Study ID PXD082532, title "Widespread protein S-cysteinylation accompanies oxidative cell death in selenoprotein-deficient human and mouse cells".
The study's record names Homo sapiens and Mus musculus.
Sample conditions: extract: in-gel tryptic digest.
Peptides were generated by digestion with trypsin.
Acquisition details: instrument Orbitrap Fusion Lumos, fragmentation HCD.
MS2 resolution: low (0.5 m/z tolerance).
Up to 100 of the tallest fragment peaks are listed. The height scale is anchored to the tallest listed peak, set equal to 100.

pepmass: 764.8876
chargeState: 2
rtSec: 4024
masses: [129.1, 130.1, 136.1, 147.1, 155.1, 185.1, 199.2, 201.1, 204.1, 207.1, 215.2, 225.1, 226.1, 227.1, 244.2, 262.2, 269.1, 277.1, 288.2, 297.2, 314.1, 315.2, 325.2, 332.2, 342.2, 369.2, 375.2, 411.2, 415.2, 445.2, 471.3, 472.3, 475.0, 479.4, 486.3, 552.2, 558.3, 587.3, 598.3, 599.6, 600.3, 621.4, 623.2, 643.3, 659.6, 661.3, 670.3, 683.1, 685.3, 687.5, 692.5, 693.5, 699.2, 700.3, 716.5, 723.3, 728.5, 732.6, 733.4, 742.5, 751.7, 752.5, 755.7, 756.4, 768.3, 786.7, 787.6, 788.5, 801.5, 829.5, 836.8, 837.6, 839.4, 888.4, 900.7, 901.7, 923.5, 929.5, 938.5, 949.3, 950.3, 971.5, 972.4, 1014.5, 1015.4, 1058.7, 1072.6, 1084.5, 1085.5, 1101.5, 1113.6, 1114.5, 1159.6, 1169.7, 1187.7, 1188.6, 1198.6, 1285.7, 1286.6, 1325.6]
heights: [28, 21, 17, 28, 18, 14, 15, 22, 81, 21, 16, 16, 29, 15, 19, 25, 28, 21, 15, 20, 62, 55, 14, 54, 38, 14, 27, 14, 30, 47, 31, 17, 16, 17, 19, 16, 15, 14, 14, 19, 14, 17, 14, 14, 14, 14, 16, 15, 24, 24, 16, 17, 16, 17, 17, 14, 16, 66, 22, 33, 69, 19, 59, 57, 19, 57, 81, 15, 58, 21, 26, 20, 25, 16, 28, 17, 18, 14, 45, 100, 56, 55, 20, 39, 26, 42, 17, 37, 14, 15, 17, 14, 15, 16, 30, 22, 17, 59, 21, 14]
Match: C[Nethylmaleimide]LEEKNEILQGK
Match probability: 99%
Close rivals: -
PTMs: N-ethylmaleimide on C1; Elemental formula: C65H109N17O23S; Calculated monoisotopic mass: 1527.7603 Da; Precursor error: +0.2 ppm; Bond coverage: 10 of 11; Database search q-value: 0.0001; Stretches of unproven order: C1-L2
Assigned peaks: 204.1 is y2+ | 314.1 is a2+ | 755.7 is precursor-H2O++ | 801.5 is y7+ | 971.5 is b7+ | 332.2 is y3+ | 445.2 is y4+ | 1058.7 is y9+ | 342.2 is b2+ | 1084.5 is b8+ | 471.3 is b3+ | 1187.7 is y10+ | 147.1 is y1+ | 129.1 is y1-H2O+ | 687.5 is y6+ | 1188.6 is y10+ isotope | 201.1 is a1+ | 972.4 is b7+ isotope | 700.3 is a5+ | 728.5 is b5+ | 558.3 is y5+ | 929.5 is y8+ | 1325.6 is b10+ | 1085.5 is b8+ isotope | 600.3 is b4+